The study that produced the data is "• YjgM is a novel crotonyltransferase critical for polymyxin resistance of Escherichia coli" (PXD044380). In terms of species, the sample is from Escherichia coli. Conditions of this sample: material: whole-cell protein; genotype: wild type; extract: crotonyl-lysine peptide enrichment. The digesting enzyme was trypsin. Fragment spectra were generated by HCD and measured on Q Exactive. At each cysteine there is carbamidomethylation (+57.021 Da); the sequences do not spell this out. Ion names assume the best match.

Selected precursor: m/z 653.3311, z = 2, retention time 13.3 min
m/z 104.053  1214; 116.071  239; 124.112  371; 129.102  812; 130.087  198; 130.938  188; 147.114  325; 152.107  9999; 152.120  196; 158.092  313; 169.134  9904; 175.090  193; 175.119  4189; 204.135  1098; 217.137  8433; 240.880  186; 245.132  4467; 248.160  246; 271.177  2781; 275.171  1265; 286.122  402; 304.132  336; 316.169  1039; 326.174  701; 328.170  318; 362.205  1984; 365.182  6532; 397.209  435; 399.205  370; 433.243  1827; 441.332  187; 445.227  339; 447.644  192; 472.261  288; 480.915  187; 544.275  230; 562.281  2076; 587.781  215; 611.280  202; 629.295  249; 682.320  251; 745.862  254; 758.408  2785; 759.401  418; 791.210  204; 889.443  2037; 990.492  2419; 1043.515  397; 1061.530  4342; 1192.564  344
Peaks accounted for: 104.053 (immonium M); 129.102 (y1-H2O); 130.087 (y1-NH3); 147.114 (y1); 204.135 (y2); 217.137 (a2); 245.132 (b2); 275.171 (y3); 286.122 (int. MAT-H2O); 304.132 (int. MAT); 316.169 (b3); 326.174 (int. K[Crotonyl]E); 328.170 (int. MK[Crotonyl]); 362.205 (y4); 397.209 (int. K[Crotonyl]EA); 399.205 (b4-H2O); 433.243 (y5); 445.227 (y8++); 544.275 (y6-H2O); 562.281 (y6); 587.781 (y11-H2O++); 758.408 (y7); 889.443 (y8); 990.492 (y9); 1043.515 (y10-H2O); 1061.530 (y10); 1192.564 (y11)
Top candidate: LMATMK[Crotonyl]EASAGK (99%)
Mods: crotonylation on K6
Calculated mass: 1304.6468 Da
Error: +0.6 ppm
Share of listed intensity explained: 52%
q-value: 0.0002
Organism: Escherichia coli
Residues the ladder does not order: none